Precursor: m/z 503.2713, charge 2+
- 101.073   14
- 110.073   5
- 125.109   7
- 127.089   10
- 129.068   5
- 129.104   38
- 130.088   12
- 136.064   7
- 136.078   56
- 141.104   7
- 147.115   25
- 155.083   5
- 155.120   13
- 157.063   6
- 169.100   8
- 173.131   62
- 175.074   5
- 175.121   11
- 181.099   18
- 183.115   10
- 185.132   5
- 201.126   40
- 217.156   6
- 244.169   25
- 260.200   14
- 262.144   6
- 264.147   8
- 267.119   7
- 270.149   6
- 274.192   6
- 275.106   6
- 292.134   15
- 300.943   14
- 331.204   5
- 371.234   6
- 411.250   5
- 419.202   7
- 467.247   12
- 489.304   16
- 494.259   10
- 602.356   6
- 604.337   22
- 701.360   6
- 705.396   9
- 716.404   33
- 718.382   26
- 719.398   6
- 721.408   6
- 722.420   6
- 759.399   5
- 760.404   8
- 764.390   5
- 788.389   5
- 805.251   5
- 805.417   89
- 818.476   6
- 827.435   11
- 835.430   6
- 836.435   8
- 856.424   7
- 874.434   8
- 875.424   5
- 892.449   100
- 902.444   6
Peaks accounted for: 101.073 [imm(Q)], 129.104 [y1-H2O], 130.088 [y1-NH3], 147.115 [y1], 157.063 [SS-H2O internal], 173.131 [a2], 175.074 [SS internal], 183.115 [b2-H2O], 201.126 [b2], 260.200 [y2], 270.149 [b3-H2O], 371.234 [y3-NH3], 489.304 [y4], 604.337 [y5], 701.360 [y6-NH3], 718.382 [y6], 788.389 [y7-NH3], 805.417 [y7], 874.434 [y8-H2O], 875.424 [y8-NH3], 892.449 [y8]
Proposed peptides: {"LSSNDTQLK": "99%"}
Modified residues: none | Calculated mass: 1004.5138 Da | Error: +14.1 ppm | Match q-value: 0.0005 | Observed mass: 1004.528 Da | Order taken from the database: T6-Q7

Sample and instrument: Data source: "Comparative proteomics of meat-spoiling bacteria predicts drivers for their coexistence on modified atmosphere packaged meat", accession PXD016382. Experimental condition: material: bacterial cells; medium: meat simulation medium; time: exponential growth phase. The peptides come from proteins digested with trypsin. Instrument: Q Exactive HF-X (fragmentation by HCD).